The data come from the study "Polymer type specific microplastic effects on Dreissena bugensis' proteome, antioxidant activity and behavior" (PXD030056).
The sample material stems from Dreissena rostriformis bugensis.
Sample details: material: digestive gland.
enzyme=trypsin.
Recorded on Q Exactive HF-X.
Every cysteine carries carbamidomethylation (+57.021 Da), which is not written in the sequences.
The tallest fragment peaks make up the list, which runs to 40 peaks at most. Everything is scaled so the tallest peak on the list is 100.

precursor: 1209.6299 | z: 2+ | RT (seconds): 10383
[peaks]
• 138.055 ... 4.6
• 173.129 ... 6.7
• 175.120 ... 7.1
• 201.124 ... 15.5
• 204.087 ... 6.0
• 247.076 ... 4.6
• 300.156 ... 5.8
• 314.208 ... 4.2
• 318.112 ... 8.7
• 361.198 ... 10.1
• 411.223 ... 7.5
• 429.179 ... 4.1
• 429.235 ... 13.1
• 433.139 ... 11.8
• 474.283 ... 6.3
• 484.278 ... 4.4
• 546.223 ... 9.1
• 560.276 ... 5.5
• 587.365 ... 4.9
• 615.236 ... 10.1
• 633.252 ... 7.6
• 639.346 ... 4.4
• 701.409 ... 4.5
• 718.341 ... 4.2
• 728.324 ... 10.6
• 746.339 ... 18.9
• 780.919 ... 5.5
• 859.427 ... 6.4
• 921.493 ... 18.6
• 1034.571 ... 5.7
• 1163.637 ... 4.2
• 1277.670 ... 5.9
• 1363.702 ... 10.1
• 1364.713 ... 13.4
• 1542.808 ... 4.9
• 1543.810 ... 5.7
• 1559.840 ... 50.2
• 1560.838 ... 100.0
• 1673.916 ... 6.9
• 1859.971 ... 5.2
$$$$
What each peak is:
175.120,y1
361.198,y2
474.283,y3
587.365,y4
701.409,y5
921.493,y7
1034.571,y8
1363.702,y11
1559.840,y13
201.124,b2
314.208,b3
429.235,b4
560.276,b5
746.339,b7
859.427,b8
1542.808,y13-NH3
411.223,b4-H2O
728.324,b7-H2O
173.129,a2
718.341,a7
247.076,internal DM
300.156,internal GEI
318.112,internal MGE
433.139,internal DMGE
639.346,internal PVSNQI
1364.713,y11 13C
1543.810,y13-NH3 13C
Best hit: SLIDMGEIPVSNQIGYNLLWR - confident, 99%
Monoisotopic mass: 2417.2413 Da; Precursor error: +1.6 ppm; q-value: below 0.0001; Order taken from the database: S1-L2, G6-E7, P9-V10, S11-Q13, G15-Y16